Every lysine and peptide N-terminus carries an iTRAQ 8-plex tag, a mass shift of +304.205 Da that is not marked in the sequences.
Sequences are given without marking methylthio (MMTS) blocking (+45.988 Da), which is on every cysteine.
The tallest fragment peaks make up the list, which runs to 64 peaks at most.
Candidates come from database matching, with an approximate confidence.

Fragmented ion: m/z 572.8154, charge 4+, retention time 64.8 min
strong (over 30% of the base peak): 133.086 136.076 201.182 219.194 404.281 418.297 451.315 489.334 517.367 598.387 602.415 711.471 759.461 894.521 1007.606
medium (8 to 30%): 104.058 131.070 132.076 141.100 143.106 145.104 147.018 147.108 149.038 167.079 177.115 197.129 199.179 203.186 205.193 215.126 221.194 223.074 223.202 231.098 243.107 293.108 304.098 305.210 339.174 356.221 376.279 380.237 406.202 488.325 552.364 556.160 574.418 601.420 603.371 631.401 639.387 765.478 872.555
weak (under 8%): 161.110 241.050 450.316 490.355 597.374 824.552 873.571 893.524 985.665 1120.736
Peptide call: VINQILTEMDGMSTK
Match probability: 0.99
Other possibilities: nothing close
PTMs: only the fixed ones | Calculated monoisotopic mass: 2287.2377 Da | Error: -2.3 ppm | Cleavages seen: 8 of 14 | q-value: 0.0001 | Protein: Transitional endoplasmic reticulum ATPase (VCP, P55072) | Taxon: Homo sapiens | Observed mass: 2287.232 Da
Assigned peaks: 451.315 (y(1)) | 552.364 (y(2)) | 639.387 (y(3)) | 404.281 (b(1)) | 517.367 (b(2)) | 631.401 (b(3)) | 759.461 (b(4)) | 872.555 (b(5)) | 376.279 (a(1)) | 305.210 (tag ion)

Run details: The biological material was derived from Homo sapiens. Sample details: strain: Calu-3; material: cells. The peptides result from digestion with trypsin. Instrument | TripleTOF 5600.